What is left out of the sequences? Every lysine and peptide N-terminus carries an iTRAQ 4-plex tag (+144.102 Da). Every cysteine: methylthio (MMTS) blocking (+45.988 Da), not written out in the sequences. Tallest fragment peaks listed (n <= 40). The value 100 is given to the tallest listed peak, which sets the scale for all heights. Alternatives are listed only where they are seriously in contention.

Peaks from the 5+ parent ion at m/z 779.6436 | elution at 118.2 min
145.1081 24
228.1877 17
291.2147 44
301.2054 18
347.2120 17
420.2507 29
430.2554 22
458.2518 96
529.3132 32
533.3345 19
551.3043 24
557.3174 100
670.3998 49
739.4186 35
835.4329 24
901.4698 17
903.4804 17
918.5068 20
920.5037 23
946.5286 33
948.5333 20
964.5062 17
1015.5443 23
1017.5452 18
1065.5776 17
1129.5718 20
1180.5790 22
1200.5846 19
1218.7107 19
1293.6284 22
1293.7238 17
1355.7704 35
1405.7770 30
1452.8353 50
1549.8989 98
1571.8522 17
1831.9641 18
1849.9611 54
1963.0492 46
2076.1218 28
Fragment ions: y1 291.2147, y2 420.2507, y3 533.3345, y7 946.5286, y8 1218.7107, y9 1355.7704, y10 1452.8353, y11 1549.8989, b3 458.2518, b4 557.3174, b5 670.3998, b10 1129.5718, b11 1200.5846, b13 1571.8522, b15 1849.9611, b16 1963.0492, b17 2076.1218, b6-H2O 739.4186, b15-H2O 1831.9641, a3 430.2554, intact tag 145.1081
Candidate: NAQVLSEEGGAVKYDLLVAVPPHKGQEVIEK (confidence 99%)
Modifications: only the fixed ones; Precursor error: +1.7 ppm; Organism: Acidithiobacillus ferrooxidans; Precursor neutral mass: 3893.182 Da; Residues whose order the peaks leave open: N1-Q3, S6-G10, V12-K13, Y14-D15, V18-V20, G25-V28

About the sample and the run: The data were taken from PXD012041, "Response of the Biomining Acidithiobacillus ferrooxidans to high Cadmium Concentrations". Sample: Acidithiobacillus ferrooxidans ATCC 53993. The sample: strain: ATCC 53993; material: cells; itraq mix: control (114), adapted to 100 mM CdSO4 (115), 60 min shock in 75 mM CdSO4 (116). The proteins were cleaved with trypsin. Data acquired on TripleTOF 5600.